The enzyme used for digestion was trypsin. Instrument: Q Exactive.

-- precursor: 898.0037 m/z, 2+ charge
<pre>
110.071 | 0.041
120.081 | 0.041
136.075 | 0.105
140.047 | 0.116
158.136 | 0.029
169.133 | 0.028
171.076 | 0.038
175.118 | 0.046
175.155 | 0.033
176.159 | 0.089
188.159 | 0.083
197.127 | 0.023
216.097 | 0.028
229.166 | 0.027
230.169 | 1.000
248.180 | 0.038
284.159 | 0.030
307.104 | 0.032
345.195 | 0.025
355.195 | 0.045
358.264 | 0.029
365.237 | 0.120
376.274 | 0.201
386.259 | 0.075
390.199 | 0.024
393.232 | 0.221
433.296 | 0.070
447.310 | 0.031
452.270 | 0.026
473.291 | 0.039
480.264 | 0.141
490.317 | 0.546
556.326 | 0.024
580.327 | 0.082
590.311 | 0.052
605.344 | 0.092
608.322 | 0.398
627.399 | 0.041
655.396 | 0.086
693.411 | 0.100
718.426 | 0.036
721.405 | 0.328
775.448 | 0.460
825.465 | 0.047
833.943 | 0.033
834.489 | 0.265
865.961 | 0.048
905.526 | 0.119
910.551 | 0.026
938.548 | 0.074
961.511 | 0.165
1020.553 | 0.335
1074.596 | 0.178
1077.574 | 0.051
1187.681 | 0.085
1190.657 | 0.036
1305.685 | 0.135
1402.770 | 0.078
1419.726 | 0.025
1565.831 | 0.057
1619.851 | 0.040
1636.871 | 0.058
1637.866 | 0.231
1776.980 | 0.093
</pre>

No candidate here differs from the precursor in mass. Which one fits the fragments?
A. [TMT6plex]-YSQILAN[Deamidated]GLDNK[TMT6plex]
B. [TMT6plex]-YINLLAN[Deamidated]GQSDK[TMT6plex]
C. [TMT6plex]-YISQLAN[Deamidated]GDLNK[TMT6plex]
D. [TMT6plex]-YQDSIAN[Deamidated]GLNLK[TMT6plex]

Choose A, [TMT6plex]-YSQILAN[Deamidated]GLDNK[TMT6plex]. Matched b and y ions: 20 for A, 4 for B, 15 for C and 4 for D.

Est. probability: 0.99
Annotation:
  230.169 cleaved tag
  490.317 y2+
  775.448 y5+
  608.322 b3+
  1020.553 b7+
  721.405 b4+
  834.489 b5+
  393.232 b1+
  376.274 y1+
  1074.596 y8+
  961.511 y7+
  480.264 b2+
  1305.685 b10+
  365.237 a1+
  905.526 b6+
  136.075 immonium Y
  693.411 a4+
  605.344 y3+
  1187.681 y9+
  580.327 a3+
  1402.770 y11+
  590.311 b3-H2O+
  1077.574 b8+
  473.291 y2-NH3+
  718.426 y4+
  1190.657 b9+
  358.264 y1-H2O+
  216.097 int. SQ
  452.270 a2+
  1419.726 b11+